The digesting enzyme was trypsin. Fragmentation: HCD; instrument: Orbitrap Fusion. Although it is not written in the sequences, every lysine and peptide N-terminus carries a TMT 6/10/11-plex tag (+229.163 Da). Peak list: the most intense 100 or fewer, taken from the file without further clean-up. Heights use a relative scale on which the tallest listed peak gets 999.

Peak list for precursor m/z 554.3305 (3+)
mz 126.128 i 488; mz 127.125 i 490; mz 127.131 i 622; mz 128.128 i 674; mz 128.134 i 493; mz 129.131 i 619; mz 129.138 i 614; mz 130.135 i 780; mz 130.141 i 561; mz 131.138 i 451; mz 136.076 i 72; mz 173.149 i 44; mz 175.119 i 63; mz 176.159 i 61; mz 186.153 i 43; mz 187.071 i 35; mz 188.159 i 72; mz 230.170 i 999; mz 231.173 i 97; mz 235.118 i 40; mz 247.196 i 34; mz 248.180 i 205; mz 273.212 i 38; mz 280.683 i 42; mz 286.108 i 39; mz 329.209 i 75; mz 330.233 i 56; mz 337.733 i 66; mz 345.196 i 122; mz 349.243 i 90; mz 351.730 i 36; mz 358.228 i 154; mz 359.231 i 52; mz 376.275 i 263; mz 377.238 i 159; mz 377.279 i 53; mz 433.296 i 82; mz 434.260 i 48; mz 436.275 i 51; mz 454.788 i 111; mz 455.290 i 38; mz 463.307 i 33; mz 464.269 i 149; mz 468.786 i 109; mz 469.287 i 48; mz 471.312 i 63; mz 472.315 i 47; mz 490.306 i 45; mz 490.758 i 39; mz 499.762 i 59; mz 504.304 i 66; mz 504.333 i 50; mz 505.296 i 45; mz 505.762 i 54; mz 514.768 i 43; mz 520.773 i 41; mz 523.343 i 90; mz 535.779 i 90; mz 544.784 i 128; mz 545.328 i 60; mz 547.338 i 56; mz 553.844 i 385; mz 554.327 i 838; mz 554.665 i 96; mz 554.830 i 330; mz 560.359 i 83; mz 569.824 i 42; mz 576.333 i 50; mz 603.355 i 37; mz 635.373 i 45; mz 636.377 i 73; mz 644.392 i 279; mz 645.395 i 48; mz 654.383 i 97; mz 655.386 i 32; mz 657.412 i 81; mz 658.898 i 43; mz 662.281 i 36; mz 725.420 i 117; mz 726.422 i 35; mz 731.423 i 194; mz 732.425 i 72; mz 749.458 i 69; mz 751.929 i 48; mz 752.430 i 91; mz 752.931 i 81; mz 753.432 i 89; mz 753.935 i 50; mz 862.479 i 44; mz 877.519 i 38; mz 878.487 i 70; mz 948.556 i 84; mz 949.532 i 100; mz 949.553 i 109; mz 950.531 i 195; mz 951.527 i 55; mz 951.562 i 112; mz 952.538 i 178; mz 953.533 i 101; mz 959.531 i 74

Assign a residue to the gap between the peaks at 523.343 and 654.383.
The step is 131.040; methionine (M) has residue mass 131.040 and matches it.

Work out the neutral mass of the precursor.
It comes to 1659.970 Da, via (m/z − 1.00728) × 3.

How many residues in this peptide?
8 amino acid residues.

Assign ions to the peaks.
reporter ion	126.128
reporter ion	127.125
reporter ion	127.131
reporter ion	128.128
reporter ion	128.134
reporter ion	129.131
reporter ion	129.138
reporter ion	130.135
reporter ion	130.141
reporter ion	131.138
cleaved tag	230.170
cleaved tag iso1	231.173
b1	345.196
b2++	351.730
y1	376.275
y1 iso1	377.279
b4++	468.786
b4++ iso1	469.287
b5++	504.304
y2	523.343
parent+++	554.327
parent+++ iso1	554.665
b6++	569.824
y3-H2O	636.377
y3	654.383
y3 iso1	655.386
y7++	658.898
y4	725.420
y4 iso1	726.422
y5	862.479
y6	959.531

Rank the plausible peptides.
1. DKPHAMFK: 99%

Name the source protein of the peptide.
FI02090p (Dmel\CG5001, Q9VPY9), residues 252 to 259; the same sequence is also encoded elsewhere (other genes: 1).